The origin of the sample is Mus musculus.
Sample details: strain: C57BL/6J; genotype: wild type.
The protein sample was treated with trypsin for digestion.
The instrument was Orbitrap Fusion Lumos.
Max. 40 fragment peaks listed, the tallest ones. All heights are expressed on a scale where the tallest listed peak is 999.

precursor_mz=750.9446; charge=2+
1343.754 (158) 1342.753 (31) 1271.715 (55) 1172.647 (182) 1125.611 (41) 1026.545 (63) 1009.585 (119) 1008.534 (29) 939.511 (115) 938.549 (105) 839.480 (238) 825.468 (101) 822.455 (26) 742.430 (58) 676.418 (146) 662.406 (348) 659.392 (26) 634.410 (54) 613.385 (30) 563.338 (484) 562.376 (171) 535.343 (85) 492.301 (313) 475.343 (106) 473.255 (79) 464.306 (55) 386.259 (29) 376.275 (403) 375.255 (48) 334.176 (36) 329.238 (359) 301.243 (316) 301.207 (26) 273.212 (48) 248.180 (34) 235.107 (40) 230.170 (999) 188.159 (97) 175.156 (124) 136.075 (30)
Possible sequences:
#1 (tmt)-VYAVYNSVK(tmt), 99%
Mods: a TMT 6/10/11-plex tag on the N-terminus and a TMT 6/10/11-plex tag on K9 | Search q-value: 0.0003 | Protein: Fibronectin type III domain-containing protein 3B (Fndc3b, Q6NWW9) | Location: 358-366 | Measured neutral mass: 1499.875 Da | Order not fixed by the main ion series: none
Identified fragments:
mz,ion
136.075,immonium Y
230.170,tag ion
235.107,YA internal
301.243,a1
329.238,b1
334.176,YAV internal
376.275,y1
464.306,a2
475.343,y2
492.301,b2
535.343,a3
562.376,y3
563.338,b3
634.410,a4
659.392,y4-NH3
662.406,b4
676.418,y4
742.430,precursor-NH3^2
822.455,y5-NH3
825.468,b5
839.480,y5
938.549,y6
939.511,b6
1008.534,b7-H2O
1009.585,y7
1026.545,b7
1125.611,b8
1172.647,y8